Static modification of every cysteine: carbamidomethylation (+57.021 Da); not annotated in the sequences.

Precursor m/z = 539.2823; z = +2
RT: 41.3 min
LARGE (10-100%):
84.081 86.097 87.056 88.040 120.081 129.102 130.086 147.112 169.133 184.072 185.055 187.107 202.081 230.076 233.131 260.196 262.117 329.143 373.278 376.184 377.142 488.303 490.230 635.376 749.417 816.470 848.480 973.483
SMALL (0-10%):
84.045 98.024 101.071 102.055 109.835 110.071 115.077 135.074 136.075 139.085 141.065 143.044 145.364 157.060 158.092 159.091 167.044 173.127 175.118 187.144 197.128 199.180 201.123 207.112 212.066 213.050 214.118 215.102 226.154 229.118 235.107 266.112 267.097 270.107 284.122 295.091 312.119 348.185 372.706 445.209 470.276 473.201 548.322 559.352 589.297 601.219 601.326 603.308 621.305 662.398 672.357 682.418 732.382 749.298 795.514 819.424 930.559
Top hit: NDVNFDLIK - 99%
Mods: none; Monoisotopic mass: 1076.5502 Da; Precursor error: -0.2 ppm; Protein match: T-complex protein 1 subunit epsilon (TGGT1_202370, A0A125YJE9); Species: Toxoplasma gondii; Observed mass: 1076.550 Da
Peak annotations:
- Imm-L/I, 86.097
- b2, 230.076
- Imm-D, 88.040
- y6, 749.417
- y1, 147.112
- a2, 202.081
- a1, 87.056
- Imm-F, 120.081
- y1-H2O, 129.102
- y7, 848.480
- Imm-K-NH3, 84.081
- y2, 260.196
- b3, 329.143
- int NFDL, 490.230
- y1-NH3, 130.086
- int NFD, 377.142
- int NF, 262.117
- y5, 635.376
- y3, 373.278
- int DV-CO, 187.107
- int FDL, 376.184
- y4, 488.303
- y6-NH3, 732.382
- int VN, 214.118
- int DL-CO, 201.123
- b3-NH3, 312.119
- int DV, 215.102
- b2-NH3, 213.050
- b2-H2O, 212.066
- int DL, 229.118

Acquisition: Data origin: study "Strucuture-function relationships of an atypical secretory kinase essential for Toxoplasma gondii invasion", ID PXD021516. Origin (species): Toxoplasma gondii GT1. Proteolytic enzyme: trypsin. Instrument of acquisition: Q Exactive Plus.